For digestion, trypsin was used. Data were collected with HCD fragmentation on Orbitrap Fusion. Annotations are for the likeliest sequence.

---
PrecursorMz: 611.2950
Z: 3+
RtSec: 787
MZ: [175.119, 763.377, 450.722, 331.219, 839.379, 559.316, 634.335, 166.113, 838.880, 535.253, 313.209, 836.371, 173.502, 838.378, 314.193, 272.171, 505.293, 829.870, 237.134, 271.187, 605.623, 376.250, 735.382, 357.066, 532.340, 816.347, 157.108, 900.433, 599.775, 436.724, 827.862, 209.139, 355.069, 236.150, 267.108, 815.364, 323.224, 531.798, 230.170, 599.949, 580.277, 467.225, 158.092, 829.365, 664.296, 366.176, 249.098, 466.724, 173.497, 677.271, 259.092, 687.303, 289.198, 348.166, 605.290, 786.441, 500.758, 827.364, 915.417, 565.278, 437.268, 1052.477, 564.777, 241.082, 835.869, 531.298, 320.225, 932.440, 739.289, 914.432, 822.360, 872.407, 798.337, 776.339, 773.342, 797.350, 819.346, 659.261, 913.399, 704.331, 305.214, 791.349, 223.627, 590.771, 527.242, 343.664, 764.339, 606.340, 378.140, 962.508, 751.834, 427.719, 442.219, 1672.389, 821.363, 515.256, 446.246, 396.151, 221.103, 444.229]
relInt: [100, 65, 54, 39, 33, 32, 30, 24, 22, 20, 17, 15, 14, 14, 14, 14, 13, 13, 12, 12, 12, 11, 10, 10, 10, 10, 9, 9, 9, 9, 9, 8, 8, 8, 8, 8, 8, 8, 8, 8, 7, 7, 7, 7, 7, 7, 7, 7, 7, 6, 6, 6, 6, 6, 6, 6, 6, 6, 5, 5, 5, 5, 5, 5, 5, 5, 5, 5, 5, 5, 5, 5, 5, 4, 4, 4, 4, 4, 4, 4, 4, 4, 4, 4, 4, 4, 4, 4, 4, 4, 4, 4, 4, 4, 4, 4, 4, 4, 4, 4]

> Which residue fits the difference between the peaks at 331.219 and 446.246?
The step is 115.027; aspartate (D) has residue mass 115.027 and matches it.

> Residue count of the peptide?
It contains 12 residues.

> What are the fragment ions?
y1	175.119
y2	331.219
y2^2	166.113
y3	446.246
y3^2	223.627
y5	704.331
y7	932.440
y7^2	466.724
y8^2	535.253
y9^2	599.775
y10^2	664.296
b1	376.250
b2	505.293
b3	634.335
b4	763.377
b5	900.433
b5^2	450.722
b7^2	564.777
y1-H2O	157.108
y1-NH3	158.092
y2-H2O	313.209
y2-NH3	314.193
y5-NH3	687.303
y5-H2O^2	343.664
y6-H2O	815.364
y6-NH3	816.347
y7-H2O	914.432
y7-NH3	915.417
y8-NH3	1052.477
y9-H2O^2	590.771
a3	606.340
a4	735.382
parent-H2O^3	605.290
parent-NH3^3	605.623
int(HV-CO)	209.139
int(HV)	237.134
int(EE-H2O)	241.082
int(EH-H2O)	249.098
int(EE)	259.092
int(EH)	267.108
int(EHV-H2O)	348.166
int(EHV)	366.176
int(EEH-H2O)	378.140
int(EEH)	396.151
whole tag	305.214
y7^2+i	467.225
b7^2+i	565.278

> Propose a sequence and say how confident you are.
(tmtpro)-AEEEHVEEEDRR
How sure: 99%

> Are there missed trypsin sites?
Missed sites: 1, after R11.

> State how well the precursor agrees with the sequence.
The deviation from the calculated m/z of 611.2962 is -2.0 ppm.

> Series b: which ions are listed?
b1, b2, b3, b4, b5 and b7.